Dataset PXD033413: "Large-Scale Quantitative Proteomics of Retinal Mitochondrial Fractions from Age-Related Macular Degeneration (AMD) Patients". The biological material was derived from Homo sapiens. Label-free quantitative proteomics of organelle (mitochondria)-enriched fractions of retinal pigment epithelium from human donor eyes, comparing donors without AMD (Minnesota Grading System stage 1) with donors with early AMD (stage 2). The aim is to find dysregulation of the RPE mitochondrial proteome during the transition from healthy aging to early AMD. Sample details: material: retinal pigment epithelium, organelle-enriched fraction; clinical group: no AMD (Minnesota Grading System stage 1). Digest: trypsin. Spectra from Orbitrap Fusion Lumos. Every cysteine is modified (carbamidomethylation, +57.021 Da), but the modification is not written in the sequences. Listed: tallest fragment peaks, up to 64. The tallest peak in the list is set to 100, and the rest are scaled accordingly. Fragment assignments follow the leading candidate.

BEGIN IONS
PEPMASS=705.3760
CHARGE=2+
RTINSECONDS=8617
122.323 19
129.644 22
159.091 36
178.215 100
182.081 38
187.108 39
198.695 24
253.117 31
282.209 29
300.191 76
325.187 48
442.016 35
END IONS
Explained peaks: 182.081 -> y1+ | 253.117 -> y2+ | 187.108 -> b2+ | 300.191 -> b3+ | 325.187 -> int(PQV)
Candidate peptides:
1. SVILPQVFLCAY, probability 75%
2. other, probability 25%
Neutral mass: 1408.737 Da